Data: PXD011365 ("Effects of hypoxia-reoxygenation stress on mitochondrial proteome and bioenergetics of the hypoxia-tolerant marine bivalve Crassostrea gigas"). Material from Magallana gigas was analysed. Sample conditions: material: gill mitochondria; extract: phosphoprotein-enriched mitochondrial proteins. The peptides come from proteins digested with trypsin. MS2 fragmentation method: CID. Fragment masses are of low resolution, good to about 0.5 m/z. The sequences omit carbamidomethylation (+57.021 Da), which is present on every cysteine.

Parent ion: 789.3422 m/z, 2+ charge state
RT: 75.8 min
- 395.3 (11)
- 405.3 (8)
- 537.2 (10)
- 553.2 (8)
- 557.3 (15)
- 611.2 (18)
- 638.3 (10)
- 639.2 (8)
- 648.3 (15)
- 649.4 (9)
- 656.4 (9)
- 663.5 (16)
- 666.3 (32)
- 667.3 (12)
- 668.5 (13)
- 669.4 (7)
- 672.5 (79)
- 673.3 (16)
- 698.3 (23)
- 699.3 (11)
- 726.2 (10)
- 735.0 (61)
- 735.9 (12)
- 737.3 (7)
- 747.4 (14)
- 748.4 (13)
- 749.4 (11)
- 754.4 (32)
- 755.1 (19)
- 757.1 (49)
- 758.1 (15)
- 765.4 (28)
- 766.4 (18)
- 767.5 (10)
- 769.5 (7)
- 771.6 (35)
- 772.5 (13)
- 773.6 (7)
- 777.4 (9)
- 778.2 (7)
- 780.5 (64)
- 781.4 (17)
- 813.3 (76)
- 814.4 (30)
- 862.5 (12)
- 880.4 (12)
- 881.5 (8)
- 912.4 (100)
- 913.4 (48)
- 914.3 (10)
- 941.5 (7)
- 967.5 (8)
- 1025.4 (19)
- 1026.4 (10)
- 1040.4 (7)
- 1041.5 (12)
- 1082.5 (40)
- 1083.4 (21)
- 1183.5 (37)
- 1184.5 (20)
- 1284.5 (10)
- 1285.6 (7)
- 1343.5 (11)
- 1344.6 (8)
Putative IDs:
1. AYCTGIVDSSDDFK 99%
Mods: only the fixed ones
Calculated mass: 1576.6715 Da
Mass error: -1.1 ppm
Share of listed intensity explained: 62%
Bond coverage: 9 of 13
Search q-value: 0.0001
Order taken from the database: A1-Y2, S10-D12, F13-K14
Assigned peaks: [(553.2, "b5"), (611.2, "y5"), (638.3, "a6"), (648.3, "b6-18"), (666.3, "b6"), (667.3, "b6 iso1"), (672.5, "y12^2"), (698.3, "y6"), (699.3, "y6 iso1"), (737.3, "a7"), (747.4, "b7-18"), (765.4, "b7"), (766.4, "b7 iso1"), (780.5, "precursor-18^2"), (813.3, "y7"), (814.4, "y7 iso1"), (880.4, "b8"), (881.5, "b8 iso1"), (912.4, "y8"), (913.4, "y8 iso1"), (967.5, "b9"), (1025.4, "y9"), (1026.4, "y9 iso1"), (1082.5, "y10"), (1083.4, "y10 iso1"), (1183.5, "y11"), (1184.5, "y11 iso1"), (1284.5, "b12"), (1285.6, "b12 iso1"), (1343.5, "y12"), (1344.6, "y12 iso1")]